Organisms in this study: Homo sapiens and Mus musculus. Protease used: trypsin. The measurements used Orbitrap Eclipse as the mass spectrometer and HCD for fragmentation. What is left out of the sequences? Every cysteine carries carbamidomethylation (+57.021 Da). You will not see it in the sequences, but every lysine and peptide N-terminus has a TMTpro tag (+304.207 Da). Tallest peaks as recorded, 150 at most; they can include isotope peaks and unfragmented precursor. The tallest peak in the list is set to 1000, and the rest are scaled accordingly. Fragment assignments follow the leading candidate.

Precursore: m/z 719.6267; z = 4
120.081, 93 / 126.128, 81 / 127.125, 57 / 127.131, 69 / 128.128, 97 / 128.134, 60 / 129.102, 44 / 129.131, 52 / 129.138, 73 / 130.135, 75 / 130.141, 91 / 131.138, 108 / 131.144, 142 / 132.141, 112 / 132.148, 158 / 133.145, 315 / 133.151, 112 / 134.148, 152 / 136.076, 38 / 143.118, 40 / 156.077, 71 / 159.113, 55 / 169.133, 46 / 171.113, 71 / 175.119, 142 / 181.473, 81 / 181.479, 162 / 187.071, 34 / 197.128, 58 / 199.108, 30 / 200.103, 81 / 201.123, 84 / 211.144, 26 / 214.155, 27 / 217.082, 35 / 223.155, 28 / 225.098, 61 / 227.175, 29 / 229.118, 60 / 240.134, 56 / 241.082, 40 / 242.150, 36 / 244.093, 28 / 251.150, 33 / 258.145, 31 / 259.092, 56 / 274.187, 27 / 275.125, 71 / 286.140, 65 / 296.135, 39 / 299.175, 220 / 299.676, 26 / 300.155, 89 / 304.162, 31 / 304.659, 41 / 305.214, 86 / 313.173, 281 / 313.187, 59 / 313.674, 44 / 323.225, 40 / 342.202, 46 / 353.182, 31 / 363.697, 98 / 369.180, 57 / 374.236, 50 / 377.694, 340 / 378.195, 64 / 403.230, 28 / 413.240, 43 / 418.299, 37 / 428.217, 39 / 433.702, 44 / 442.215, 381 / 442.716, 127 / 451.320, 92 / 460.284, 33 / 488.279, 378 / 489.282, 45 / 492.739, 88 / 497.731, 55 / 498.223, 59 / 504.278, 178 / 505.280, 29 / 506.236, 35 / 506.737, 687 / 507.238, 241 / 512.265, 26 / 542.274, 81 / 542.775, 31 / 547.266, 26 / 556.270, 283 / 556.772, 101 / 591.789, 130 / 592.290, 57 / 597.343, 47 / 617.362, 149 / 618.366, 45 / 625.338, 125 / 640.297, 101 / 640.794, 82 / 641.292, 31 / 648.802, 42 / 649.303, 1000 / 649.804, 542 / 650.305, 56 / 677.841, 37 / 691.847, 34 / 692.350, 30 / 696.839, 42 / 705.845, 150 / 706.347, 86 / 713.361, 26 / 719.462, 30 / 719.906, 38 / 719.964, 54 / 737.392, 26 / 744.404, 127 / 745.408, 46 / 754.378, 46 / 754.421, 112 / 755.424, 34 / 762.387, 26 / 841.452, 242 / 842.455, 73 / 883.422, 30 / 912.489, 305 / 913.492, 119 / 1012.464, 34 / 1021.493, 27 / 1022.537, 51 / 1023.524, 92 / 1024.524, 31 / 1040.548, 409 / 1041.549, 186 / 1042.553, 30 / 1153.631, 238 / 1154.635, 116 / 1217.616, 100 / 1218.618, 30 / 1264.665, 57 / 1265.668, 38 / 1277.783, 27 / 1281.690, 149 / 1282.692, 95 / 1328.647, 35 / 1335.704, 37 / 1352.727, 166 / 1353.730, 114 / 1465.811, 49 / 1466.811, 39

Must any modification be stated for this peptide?
Yes, the peptide has dehydration on S1.

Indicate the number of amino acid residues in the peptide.
It has 23 residues.

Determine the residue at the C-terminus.
R, that is, arginine.

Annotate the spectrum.
y1 +R 175.12, y2 +E 304.16, y3 +V 403.23, y4 +T 504.28, y5 +I 617.36, y6 +H 754.42, y7 +S 841.45, y8 +A 912.49, y9 +Q 1040.55, y10 +I 1153.63, y11 +Q 1281.69, y12 +A 1352.73, y13 +L 1465.81, b1 +S[Dehydrated] 374.24, b2 +N 488.28, b3 +H 625.34, b3^2+ 313.17, b4 +E 754.38, b4^2+ 377.69, b5 +E 883.42, b5^2+ 442.22, b6 +E 1012.46, b6^2+ 506.74, b7^2+ +V 556.27, b8^2+ +A 591.79, b9^2+ +D 649.30, b10^2+ +L 705.85, b11^2+ +L 762.39, y6-NH3 737.39, y9-H2O 1022.54, y9-NH3 1023.52, y9-NH3^2+ 512.27, y11-NH3 1264.67, y12-NH3 1335.70, b3-NH3^2+ 304.66, b4-NH3^2+ 369.18, b5-NH3^2+ 433.70, b6-H2O^2+ 497.73, b6-NH3^2+ 498.22, b7-H2O^2+ 547.27, b9-H2O^2+ 640.30, b10-H2O^2+ 696.84, a2 460.28, a3 597.34, internal VA-CO 143.12, internal VA 171.11, internal AD 187.07, internal AQ 200.10, internal TV 201.12, internal QI-CO 214.16, internal HI-CO 223.16, internal SH 225.10, internal LL 227.18, internal EV 229.12, internal EE-H2O 241.08, internal QI 242.15, internal HI 251.15, internal EE 259.09, internal VAD 286.14, internal ASH 296.14, internal EVA 300.16, internal LAQ 313.19, internal DLL 342.20, internal ADLL 413.24, intact tag 305.21, reporter 126.13, reporter 127.13, reporter 127.13, reporter 128.13, reporter 128.13, reporter 129.13, reporter 129.14, reporter 130.14, reporter 130.14, reporter 131.14, reporter 131.14, reporter 132.14, reporter 132.15, reporter 133.15, reporter 133.15, reporter 134.15, b3^2+ M+1 313.67, b4^2+ M+1 378.20, b5^2+ M+1 442.72, b2 M+1 489.28, y4 M+1 505.28, b6^2+ M+1 507.24, b7^2+ M+1 556.77, b8^2+ M+1 592.29, y5 M+1 618.37, b9-H2O^2+ M+1 640.79, b9-H2O^2+ M+2 641.29, b9^2+ M+1 649.80, b9^2+ M+2 650.31, b10^2+ M+1 706.35, y6 M+1 755.42, y7 M+1 842.46, y8 M+1 913.49, y9-NH3 M+1 1024.52, y9 M+1 1041.55, y9 M+2 1042.55, y10 M+1 1154.64, y11-NH3 M+1 1265.67, y11 M+1 1282.69, y12 M+1 1353.73, y13 M+1 1466.81

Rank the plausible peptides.
S[Dehydrated]NHEEEVADLLAQIQASHITVER (confidence 90%)

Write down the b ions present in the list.
b1, b2, b3, b4, b5, b6, b7, b8, b9, b10 and b11.

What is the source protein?
Neurofilament medium polypeptide (NEFM, P07197, Homo sapiens), residues 236 to 258; number of other genes with the same peptide: 1.